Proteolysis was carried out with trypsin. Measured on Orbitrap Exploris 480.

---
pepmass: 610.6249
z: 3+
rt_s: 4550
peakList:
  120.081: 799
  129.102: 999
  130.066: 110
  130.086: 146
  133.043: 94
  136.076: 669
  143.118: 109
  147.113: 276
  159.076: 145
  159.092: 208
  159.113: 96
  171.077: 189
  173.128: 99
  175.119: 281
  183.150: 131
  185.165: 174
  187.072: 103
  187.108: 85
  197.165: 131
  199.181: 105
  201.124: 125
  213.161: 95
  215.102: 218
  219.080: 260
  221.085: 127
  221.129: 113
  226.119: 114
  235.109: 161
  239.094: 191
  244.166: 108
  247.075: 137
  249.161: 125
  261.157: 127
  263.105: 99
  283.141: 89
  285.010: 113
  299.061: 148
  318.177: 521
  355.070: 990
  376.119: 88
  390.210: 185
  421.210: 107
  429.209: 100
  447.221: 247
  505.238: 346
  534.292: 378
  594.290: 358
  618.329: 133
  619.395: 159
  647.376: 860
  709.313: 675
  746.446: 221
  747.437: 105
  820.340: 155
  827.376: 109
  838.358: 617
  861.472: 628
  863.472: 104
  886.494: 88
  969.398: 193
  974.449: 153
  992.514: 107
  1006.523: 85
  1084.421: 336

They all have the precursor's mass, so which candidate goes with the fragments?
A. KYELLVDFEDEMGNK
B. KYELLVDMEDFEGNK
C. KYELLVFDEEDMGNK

B, which is KYELLVDMEDFEGNK. b and y ions with a match: 10 for A, 15 for B and 8 for C.

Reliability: near certain
Assignments: 120.081 [imm F], 129.102 [y1-H2O], 130.086 [y1-NH3], 136.076 [imm Y], 147.113 [y1], 159.076 [internal-EG-CO], 185.165 [internal-LV-CO], 187.072 [internal-EG], 187.108 [internal-VD-CO], 213.161 [internal-LV], 215.102 [internal-VD], 219.080 [internal-DM-CO], 235.109 [internal-DF-CO], 247.075 [internal-DM], 261.157 [y2], 263.105 [internal-DF], 318.177 [y3], 376.119 [internal-DME], 421.210 [b3], 429.209 [y4-H2O], 447.221 [y4], 534.292 [b4], 594.290 [y5], 647.376 [b5], 709.313 [y6], 746.446 [b6], 820.340 [y7-H2O], 838.358 [y7], 861.472 [b7], 969.398 [y8], 992.514 [b8], 1084.421 [y9]